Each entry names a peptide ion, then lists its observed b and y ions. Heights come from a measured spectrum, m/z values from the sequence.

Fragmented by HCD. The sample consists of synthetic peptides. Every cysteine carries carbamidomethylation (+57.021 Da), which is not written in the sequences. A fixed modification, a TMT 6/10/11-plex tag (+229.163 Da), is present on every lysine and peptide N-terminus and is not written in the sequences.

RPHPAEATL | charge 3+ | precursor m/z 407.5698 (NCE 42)
<pre>
459.261 [999] <b_6(2+)>;
394.740 [849] <b_5(2+)>;
359.222 [629] <b_4(2+)>;
132.102 [410] <y_1>;
310.695 [350] <b_3(2+)>;
620.383 [190] <b_3>;
233.150 [100] <y_2>;
386.271 [80] <b_1>;
494.780 [80] <b_7(2+)>;
917.515 [70] <b_6>;
717.436 [60] <b_4>;
483.324 [50] <b_2>
</pre>

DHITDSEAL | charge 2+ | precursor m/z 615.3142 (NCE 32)
<pre>
514.248 [999] <b_7(2+)>;
406.211 [919] <b_5(2+)>;
449.727 [799] <b_6(2+)>;
549.767 [779] <b_8(2+)>;
595.340 [450] <b_3>;
482.256 [440] <b_2>;
811.415 [280] <b_5>;
132.102 [250] <y_1>;
348.698 [250] <b_4(2+)>;
696.388 [240] <b_4>;
203.139 [230] <y_2>;
898.447 [130] <b_6>;
345.197 [120] <b_1>;
1027.489 [120] <b_7>
</pre>

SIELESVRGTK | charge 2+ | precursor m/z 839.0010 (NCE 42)
<pre>
559.329 [999] <b_3>;
317.202 [879] <b_1>;
376.276 [729] <y_1>;
534.345 [539] <y_3>;
801.456 [420] <b_5>;
430.286 [410] <b_2>;
672.413 [380] <b_4>;
888.488 [290] <b_6>;
876.546 [240] <y_6>;
1118.673 [190] <y_8>;
477.323 [120] <y_2>;
987.556 [120] <b_7>;
559.840 [100] <y_8(2+)>;
572.332 [90] <b_8(2+)>;
1005.589 [90] <y_7>;
438.777 [80] <y_6(2+)>;
1143.657 [80] <b_8>;
1247.716 [80] <y_9>
</pre>

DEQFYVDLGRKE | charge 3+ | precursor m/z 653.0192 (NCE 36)
<pre>
416.266 [999] <y_5(2+)>;
1126.525 [200] <b_7>;
749.367 [190] <b_4>;
602.298 [140] <b_3>;
806.930 [70] <y_11(2+)>;
912.430 [70] <b_5>;
345.197 [60] <b_1>;
474.240 [60] <b_2>;
505.318 [60] <y_2>;
742.409 [40] <y_10(2+)>;
831.525 [40] <y_5>;
678.380 [30] <y_9(2+)>;
1011.498 [30] <b_6>;
359.724 [20] <y_4(2+)>;
473.780 [20] <y_6(2+)>;
604.845 [20] <y_8(2+)>;
726.870 [20] <b_10(2+)>
</pre>

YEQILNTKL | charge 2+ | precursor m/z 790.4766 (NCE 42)
<pre>
650.335 [999] <b_3>;
522.276 [769] <b_2>;
393.234 [599] <b_1>;
763.419 [470] <b_4>;
704.450 [310] <y_4>;
489.360 [300] <y_2>;
817.534 [270] <y_5>;
590.407 [250] <y_3>;
876.503 [250] <b_5>;
990.546 [150] <b_6>;
930.619 [80] <y_6>;
1058.677 [50] <y_7>;
1091.593 [50] <b_7>;
1187.720 [50] <y_8>;
724.929 [40] <b_8(2+)>
</pre>

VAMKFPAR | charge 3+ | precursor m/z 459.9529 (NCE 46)
<pre>
175.119 [999] <y_1>;
400.276 [569] <b_2>;
444.791 [509] <b_4(2+)>;
329.239 [370] <b_1>;
343.209 [270] <y_3>;
531.316 [260] <b_3>;
490.277 [140] <y_4>;
518.325 [90] <b_5(2+)>;
246.156 [70] <y_2>;
1049.613 [70] <y_7>;
525.310 [60] <y_7(2+)>;
489.791 [20] <y_6(2+)>;
847.535 [20] <y_5>;
978.576 [10] <y_6>
</pre>

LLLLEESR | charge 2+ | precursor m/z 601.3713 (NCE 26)
<pre>
262.151 [999] <y_2>;
940.592 [899] <b_6>;
811.549 [340] <b_5>;
859.488 [240] <y_7>;
391.194 [230] <y_3>;
343.254 [210] <b_1>;
682.506 [160] <b_4>;
456.338 [140] <b_2>;
569.422 [140] <b_3>;
175.119 [130] <y_1>;
746.404 [100] <y_6>;
1027.624 [100] <b_7>;
633.320 [70] <y_5>;
520.236 [30] <y_4>
</pre>

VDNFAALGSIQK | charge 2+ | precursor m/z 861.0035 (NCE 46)
<pre>
444.266 [999] <b_2>;
558.308 [649] <b_3>;
776.414 [539] <b_5>;
705.377 [509] <b_4>;
376.276 [350] <y_1>;
329.239 [320] <b_1>;
847.451 [320] <b_6>;
504.334 [230] <y_2>;
761.472 [110] <y_5>;
617.418 [70] <y_3>;
960.535 [70] <b_7>;
1017.557 [70] <b_8>;
874.556 [50] <y_6>;
704.450 [40] <y_4>;
945.593 [40] <y_7>;
1016.630 [20] <y_8>;
1104.589 [20] <b_9>
</pre>

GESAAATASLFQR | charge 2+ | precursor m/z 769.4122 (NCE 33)
<pre>
175.119 [999] <y_1>;
416.234 [669] <b_2>;
716.378 [609] <b_6>;
645.341 [559] <b_5>;
574.303 [509] <b_4>;
975.494 [470] <b_9>;
1122.590 [440] <y_11>;
817.425 [360] <b_7>;
503.266 [350] <b_3>;
893.484 [320] <y_8>;
964.521 [290] <y_9>;
888.462 [280] <b_8>;
287.192 [270] <b_1>;
822.447 [240] <y_7>;
1088.578 [240] <b_10>;
1035.558 [200] <y_10>;
721.399 [180] <y_6>;
1363.706 [170] <b_12>;
650.362 [160] <y_5>;
1235.647 [160] <b_11>;
303.178 [150] <y_2>;
450.246 [140] <y_3>;
1251.633 [90] <y_12>;
563.330 [80] <y_4>
</pre>

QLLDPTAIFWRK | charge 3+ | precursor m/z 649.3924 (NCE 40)
<pre>
624.377 [999] <y_8(2+)>;
699.424 [869] <b_4>;
358.229 [380] <b_1>;
1247.746 [280] <y_8>;
471.313 [250] <b_2>;
376.276 [230] <y_1>;
584.397 [170] <b_3>;
794.974 [150] <y_11(2+)>;
968.561 [120] <b_7>;
120.081 [70] <immonium F>;
865.525 [70] <y_4>;
897.524 [70] <b_6>;
1049.646 [60] <y_6>;
1362.773 [50] <y_9>;
525.327 [40] <y_6(2+)>;
738.432 [40] <y_10(2+)>;
978.609 [40] <y_5>;
1081.646 [40] <b_8>;
1150.693 [40] <y_7>;
359.732 [30] <y_3(2+)>;
681.890 [30] <y_9(2+)>;
718.456 [30] <y_3>;
433.266 [20] <y_4(2+)>;
489.808 [20] <y_5(2+)>;
532.377 [20] <y_2>;
575.850 [20] <y_7(2+)>;
796.477 [20] <b_5>;
1475.857 [20] <y_10>;
1228.714 [10] <b_9>;
1588.941 [10] <y_11>
</pre>